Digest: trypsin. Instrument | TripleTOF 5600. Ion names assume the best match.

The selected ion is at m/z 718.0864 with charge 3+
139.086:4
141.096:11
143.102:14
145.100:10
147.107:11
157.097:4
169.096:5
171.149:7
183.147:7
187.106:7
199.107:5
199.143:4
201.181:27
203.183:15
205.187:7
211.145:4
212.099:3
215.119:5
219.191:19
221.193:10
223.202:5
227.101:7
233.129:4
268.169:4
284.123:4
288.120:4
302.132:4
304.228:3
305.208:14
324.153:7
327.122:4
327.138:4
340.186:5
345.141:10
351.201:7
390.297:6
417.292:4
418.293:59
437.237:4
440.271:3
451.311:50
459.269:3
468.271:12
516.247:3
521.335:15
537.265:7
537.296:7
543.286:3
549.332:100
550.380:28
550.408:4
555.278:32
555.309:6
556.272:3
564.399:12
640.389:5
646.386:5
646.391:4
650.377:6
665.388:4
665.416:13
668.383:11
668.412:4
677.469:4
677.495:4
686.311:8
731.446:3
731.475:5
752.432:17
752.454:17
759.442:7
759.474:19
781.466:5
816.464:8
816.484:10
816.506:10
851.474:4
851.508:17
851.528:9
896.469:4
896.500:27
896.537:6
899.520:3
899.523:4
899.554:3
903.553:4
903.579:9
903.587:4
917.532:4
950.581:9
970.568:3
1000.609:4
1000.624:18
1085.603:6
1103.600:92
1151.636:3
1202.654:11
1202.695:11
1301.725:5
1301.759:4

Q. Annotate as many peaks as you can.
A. 451.311 (y1); 550.380 (y2); 665.416 (y3); 752.454 (y4); 851.508 (y5); 950.581 (y6); 418.293 (b1); 549.332 (b2); 646.391 (b3); 759.474 (b4); 816.506 (b5); 917.532 (b6); 1103.600 (b8); 1202.695 (b9); 1301.759 (b10); 899.523 (b6-H2O); 970.568 (b7-H2O); 1085.603 (b8-H2O); 390.297 (a1); 521.335 (a2); 731.475 (a4); 169.096 (int(VS-H2O)); 171.149 (int(VV-CO)); 183.147 (int(PL-CO)); 187.106 (int(VS)); 199.143 (int(VV)); 211.145 (int(PL)); 284.123 (int(VSD-H2O)); 288.120 (int(TAD)); 302.132 (int(VSD)); 345.141 (int(GTAD)); 555.278 (int(PLGTAD))

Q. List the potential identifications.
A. {"(itraq8)-LMPLGTADVVVSDVK(itraq8)": "99%"}

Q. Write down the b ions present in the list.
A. b1, b2, b3, b4, b5, b6, b8, b9 and b10.

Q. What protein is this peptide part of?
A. Multivesicular body subunit 12A (Mvb12a, Q78HU3), residues 107 to 121.